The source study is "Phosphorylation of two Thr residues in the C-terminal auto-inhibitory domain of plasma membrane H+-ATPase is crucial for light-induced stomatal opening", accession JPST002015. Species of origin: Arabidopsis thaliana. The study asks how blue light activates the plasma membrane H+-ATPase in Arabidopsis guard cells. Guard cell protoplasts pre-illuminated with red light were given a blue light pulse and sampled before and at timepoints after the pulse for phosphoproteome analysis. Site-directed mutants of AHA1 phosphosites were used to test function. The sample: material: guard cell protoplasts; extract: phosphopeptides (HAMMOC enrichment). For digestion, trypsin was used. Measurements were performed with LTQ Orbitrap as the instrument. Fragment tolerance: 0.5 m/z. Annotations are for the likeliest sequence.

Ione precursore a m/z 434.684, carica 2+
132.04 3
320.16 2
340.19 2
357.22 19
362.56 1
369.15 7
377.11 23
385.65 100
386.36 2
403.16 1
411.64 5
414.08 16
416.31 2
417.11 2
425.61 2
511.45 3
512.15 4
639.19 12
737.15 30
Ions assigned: 132.04 [y1], 357.22 [y3], 512.15 [b4], 737.15 [b6], 340.19 [y3-NH3], 414.08 [b4-H3PO4], 511.45 [b5-H3PO4], 639.19 [b6-H3PO4], 385.65 [precursor-H3PO4²⁺], 425.61 [precursor-H2O²⁺]
Match: S[Phospho]ASWPQL (confidence 55%); SAS[Phospho]WPQL (confidence 40%)
The fragments leave the site open.
Taxon: Arabidopsis thaliana | Neutral mass: 867.353 Da